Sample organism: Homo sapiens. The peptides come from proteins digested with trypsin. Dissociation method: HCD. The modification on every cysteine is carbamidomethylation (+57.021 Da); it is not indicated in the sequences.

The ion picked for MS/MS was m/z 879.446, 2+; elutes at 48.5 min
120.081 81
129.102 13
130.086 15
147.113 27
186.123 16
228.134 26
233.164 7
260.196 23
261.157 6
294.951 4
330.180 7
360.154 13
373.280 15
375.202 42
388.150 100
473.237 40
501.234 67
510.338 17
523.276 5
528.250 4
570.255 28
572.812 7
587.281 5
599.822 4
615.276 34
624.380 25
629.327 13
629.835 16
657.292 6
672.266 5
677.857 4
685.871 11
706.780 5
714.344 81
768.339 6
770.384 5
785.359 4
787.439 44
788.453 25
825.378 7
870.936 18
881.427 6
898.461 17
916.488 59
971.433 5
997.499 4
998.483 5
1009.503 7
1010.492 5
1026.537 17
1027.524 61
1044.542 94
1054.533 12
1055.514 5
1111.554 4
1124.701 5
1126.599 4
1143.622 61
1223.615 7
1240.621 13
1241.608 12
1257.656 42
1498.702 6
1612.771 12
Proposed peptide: (pyro)-QEFLNVQEYNHLLK
Confidence: very strong
Molecular formula: C81H120N20O24 | Intensity explained: 81% | Source protein: MORC family CW-type zinc finger protein 1 (MORC1, Q86VD1) | Position in protein: 415-428 | Organism: Homo sapiens | Order not fixed by the main ion series: Q1-F3
Fragment ions:
120.081 81 imm(F)
129.102 13 y1-H2O
130.086 15 y1-NH3
147.113 27 y1
186.123 16 n/a
228.134 26 internal-LN
233.164 7 internal-FL-CO
260.196 23 y2
261.157 6 internal-FL
294.951 4 n/a
330.180 7 n/a
360.154 13 a3
373.280 15 y3
375.202 42 internal-FLN
388.150 100 b3
473.237 40 a4
501.234 67 b4
510.338 17 y4
523.276 5 n/a
528.250 4 n/a
570.255 28 n/a
572.812 7 n/a
587.281 5 a5
599.822 4 n/a
615.276 34 b5
624.380 25 y5
629.327 13 y10^2
629.835 16 n/a
657.292 6 n/a
672.266 5 n/a
677.857 4 n/a
685.871 11 y11^2
706.780 5 n/a
714.344 81 b6
768.339 6 n/a
770.384 5 n/a
785.359 4 n/a
787.439 44 y6
788.453 25 n/a
825.378 7 b7-NH3
870.936 18 prec-NH3^2
881.427 6 n/a
898.461 17 n/a
916.488 59 y7
971.433 5 b8
997.499 4 n/a
998.483 5 n/a
1009.503 7 n/a
1010.492 5 n/a
1026.537 17 y8-H2O
1027.524 61 y8-NH3
1044.542 94 y8
1054.533 12 n/a
1055.514 5 n/a
1111.554 4 n/a
1124.701 5 n/a
1126.599 4 y9-NH3
1143.622 61 y9
1223.615 7 n/a
1240.621 13 y10-NH3
1241.608 12 n/a
1257.656 42 y10
1498.702 6 b12
1612.771 12 n/a